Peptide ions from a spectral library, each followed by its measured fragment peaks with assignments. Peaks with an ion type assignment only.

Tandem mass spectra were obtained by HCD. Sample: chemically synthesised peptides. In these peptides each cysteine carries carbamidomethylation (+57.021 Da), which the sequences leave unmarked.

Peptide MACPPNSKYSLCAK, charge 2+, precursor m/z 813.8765
1264.632 ... 54 (y11+)
1249.590 ... 2 (b11+)
1247.608 ... 2 (y11-NH3+)
1246.644 ... 2 (y11-H2O+)
1167.590 ... 11 (y10+)
1070.533 ... 4 (y9+)
956.496 ... 3 (y8+)
869.459 ... 3 (y7+)
805.361 ... 8 (parent-NH3++)
804.869 ... 5 (parent-H2O++)
748.369 ... 4 (y13++)
741.356 ... 5 (y6+)
712.836 ... 34 (y12++)
704.322 ... 9 (y12-NH3++)
703.838 ... 4 (y12-H2O++)
632.821 ... 100 (y11++)
624.313 ... 6 (y11-NH3++)
623.815 ... 3 (y11-H2O++)
584.295 ... 5 (y10++)
578.297 ... 4 (y5+)
524.279 ... 3 (int. PPNSK)
491.265 ... 2 (y4+)
378.179 ... 6 (y3+)
363.115 ... 28 (b3+)
335.119 ... 6 (a3+)
218.149 ... 5 (y2+)
203.084 ... 3 (b2+)
175.089 ... 2 (a2+)
147.112 ... 3 (y1+)
133.043 ... 23 (imm C(cam))
Match probability: 99%

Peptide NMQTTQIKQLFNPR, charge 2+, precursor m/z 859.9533
1473.813 ... 23 (y12+)
1456.792 ... 6 (y12-NH3+)
1447.721 ... 6 (b12+)
1345.756 ... 60 (y11+)
1328.736 ... 6 (y11-NH3+)
1244.708 ... 60 (y10+)
1227.686 ... 7 (y10-NH3+)
1143.660 ... 47 (y9+)
1126.634 ... 9 (y9-NH3+)
1073.540 ... 8 (b9+)
1015.605 ... 58 (y8+)
902.519 ... 100 (y7+)
885.493 ... 5 (y7-NH3+)
851.440 ... 41 (parent-NH3++)
850.948 ... 19 (parent-H2O++)
817.391 ... 7 (b7+)
802.936 ... 16 (y13++)
800.368 ... 5 (b7-NH3+)
774.425 ... 66 (y6+)
757.399 ... 5 (y6-NH3+)
737.415 ... 25 (y12++)
728.901 ... 31 (y12-NH3++)
728.410 ... 19 (y12-H2O++)
704.301 ... 9 (b6+)
686.297 ... 9 (b6-H2O+)
673.386 ... 14 (y11++)
646.367 ... 41 (y5+)
622.860 ... 18 (y10++)
558.233 ... 16 (b5-H2O+)
533.284 ... 29 (y4+)
475.200 ... 13 (b4+)
458.173 ... 5 (b4-NH3+)
457.186 ... 6 (b4-H2O+)
386.214 ... 27 (y3+)
374.149 ... 38 (b3+)
369.185 ... 7 (y3-NH3+)
357.124 ... 7 (b3-NH3+)
272.171 ... 48 (y2+)
255.145 ... 11 (y2-NH3+)
246.090 ... 28 (b2+)
230.113 ... 15 (int. QT)
218.095 ... 32 (a2+)
212.102 ... 7 (int. NP)
175.119 ... 12 (y1+)
101.071 ... 17 (imm Q)
Match probability: 99%

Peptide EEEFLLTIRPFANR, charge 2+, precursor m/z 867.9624
1560.821 ... 14 (b13+)
1330.751 ... 16 (y11-NH3+)
1183.695 ... 39 (y10-NH3+)
1131.596 ... 14 (b9+)
1070.610 ... 81 (y9-NH3+)
957.525 ... 100 (y8-NH3+)
858.955 ... 79 (parent-H2O++)
856.483 ... 33 (y7-NH3+)
803.439 ... 25 (y13++)
743.392 ... 34 (y6-NH3+)
738.920 ... 40 (y12++)
674.398 ... 49 (y11++)
648.290 ... 13 (b5+)
630.279 ... 9 (b5-H2O+)
620.294 ... 11 (a5+)
604.321 ... 94 (y5+)
600.863 ... 11 (y10++)
587.294 ... 30 (y5-NH3+)
535.202 ... 27 (b4+)
517.191 ... 27 (b4-H2O+)
507.207 ... 10 (a4+)
487.780 ... 9 (y8++)
437.255 ... 11 (y7++)
406.160 ... 11 (int. EEF)
390.201 ... 11 (int. EFL)
388.135 ... 87 (b3+)
370.124 ... 62 (b3-H2O+)
277.118 ... 34 (int. EF)
272.135 ... 12 (y2-NH3+)
261.159 ... 18 (int. FL)
259.092 ... 63 (b2+)
249.124 ... 12 (int. EF-CO)
245.128 ... 11 (int. PF)
241.082 ... 62 (b2-H2O+)
233.164 ... 12 (int. FL-CO)
231.096 ... 37 (a2+)
215.138 ... 10 (int. LT)
175.119 ... 72 (y1+)
120.081 ... 42 (imm F)
112.087 ... 15 (imm R-NH3)
102.055 ... 22 (a1+)
Match probability: 99%